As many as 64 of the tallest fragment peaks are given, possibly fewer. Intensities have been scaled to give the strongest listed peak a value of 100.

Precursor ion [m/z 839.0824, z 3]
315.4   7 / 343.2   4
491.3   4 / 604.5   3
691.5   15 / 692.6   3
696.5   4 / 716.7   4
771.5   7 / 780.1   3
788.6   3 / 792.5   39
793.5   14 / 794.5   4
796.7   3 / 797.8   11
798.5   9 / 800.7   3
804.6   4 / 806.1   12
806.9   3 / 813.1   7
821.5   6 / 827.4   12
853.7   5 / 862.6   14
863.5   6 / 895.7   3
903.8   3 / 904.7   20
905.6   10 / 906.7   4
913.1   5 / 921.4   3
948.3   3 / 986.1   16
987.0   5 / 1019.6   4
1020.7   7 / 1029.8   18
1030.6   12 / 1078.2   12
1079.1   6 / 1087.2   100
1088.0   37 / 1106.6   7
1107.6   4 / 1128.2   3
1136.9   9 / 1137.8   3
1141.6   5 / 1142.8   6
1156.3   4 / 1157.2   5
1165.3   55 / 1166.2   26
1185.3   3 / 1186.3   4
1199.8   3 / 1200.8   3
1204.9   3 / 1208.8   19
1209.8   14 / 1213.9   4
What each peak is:
b(4): 343.2
y(5): 491.3
y(7): 691.5
y(7) M+1: 692.6
y(14)++: 716.7
y(8): 792.5
y(8) M+1: 793.5
y(15)++ or b(15)-NH3++: 797.8
b(15)++: 806.1
b(16)++: 862.6
b(17)++: 913.1
b(9): 921.4
y(18)++: 986.1
y(10): 1019.6
y(19)++: 1029.8
y(20)-H2O++: 1078.2
y(20)++: 1087.2
y(11): 1106.6
y(11) M+1: 1107.6
y(21)++: 1136.9
b(22)++: 1141.6
y(22)++: 1165.3
b(23)++: 1185.3
y(23)++: 1208.8
Sequence: VSGVDSYNVYHSTSNITSLSGLSK, confident
Modified residues: none
Molecular formula: C108H171N29O40
Calculated monoisotopic mass: 2514.2238 Da
Matched intensity: 58%
Bond coverage: 16 of 23
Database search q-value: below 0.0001

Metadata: Organisms in this study: Bathymodiolus thermophilus and Bathymodiolus azoricus. The sample: material: gill tissue. Protease used: trypsin. Low-resolution MS/MS; allow 0.5 m/z on fragment masses.